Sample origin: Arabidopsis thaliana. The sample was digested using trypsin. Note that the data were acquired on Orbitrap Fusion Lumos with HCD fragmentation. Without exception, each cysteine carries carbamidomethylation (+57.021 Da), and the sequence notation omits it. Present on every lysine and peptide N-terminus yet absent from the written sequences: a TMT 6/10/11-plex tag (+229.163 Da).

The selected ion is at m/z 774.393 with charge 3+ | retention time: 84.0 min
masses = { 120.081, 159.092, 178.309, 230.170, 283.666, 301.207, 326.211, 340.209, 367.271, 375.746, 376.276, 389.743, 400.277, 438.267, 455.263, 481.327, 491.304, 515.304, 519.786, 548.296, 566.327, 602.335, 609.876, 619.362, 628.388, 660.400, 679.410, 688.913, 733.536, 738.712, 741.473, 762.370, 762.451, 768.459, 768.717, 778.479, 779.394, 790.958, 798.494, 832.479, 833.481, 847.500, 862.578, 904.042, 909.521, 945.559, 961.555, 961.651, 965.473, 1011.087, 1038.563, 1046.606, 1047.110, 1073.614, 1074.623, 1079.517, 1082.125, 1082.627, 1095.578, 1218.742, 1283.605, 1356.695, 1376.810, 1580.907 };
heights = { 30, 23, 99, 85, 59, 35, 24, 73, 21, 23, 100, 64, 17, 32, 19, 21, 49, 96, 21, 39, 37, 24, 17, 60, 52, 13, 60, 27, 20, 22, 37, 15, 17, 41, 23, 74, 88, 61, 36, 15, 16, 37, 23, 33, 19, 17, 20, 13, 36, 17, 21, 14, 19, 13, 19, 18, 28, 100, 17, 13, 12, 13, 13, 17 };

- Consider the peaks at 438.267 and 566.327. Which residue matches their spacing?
  They sit 128.060 apart, and that matches glutamine (Q) (residue mass 128.059).

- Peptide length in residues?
  Residues: 15.

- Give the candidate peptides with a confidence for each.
  1. AHQLVMEGFNWCQDK (0.99)

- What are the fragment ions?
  [(376.276, "y1"), (779.394, "y4"), (230.170, "intact tag"), (778.479, "b5"), (340.209, "b4++"), (389.743, "b5++"), (619.362, "y3"), (679.410, "b4"), (283.666, "b3++"), (491.304, "y2"), (548.296, "b8++"), (566.327, "b3"), (965.473, "y5"), (301.207, "b1"), (438.267, "b2"), (120.081, "Imm-F"), (602.335, "y3-NH3"), (768.717, "prec-NH3+++"), (159.092, "Imm-W"), (1038.563, "b7"), (519.786, "b7++"), (455.263, "b6++"), (909.521, "b6"), (1079.517, "y6"), (1095.578, "b8"), (762.370, "y4-NH3"), (1356.695, "b10"), (1283.605, "y8")]
Probable second peptide in the scan: AVDIIGFGTGAEVEKK [z=3] - b2 400.277, b3 515.304, b4 628.388, y2 733.536, b5 741.473, b6 798.494, y3 862.578, b7 945.559, y4 961.651, y7 1218.742, y9 1376.810, y11 1580.907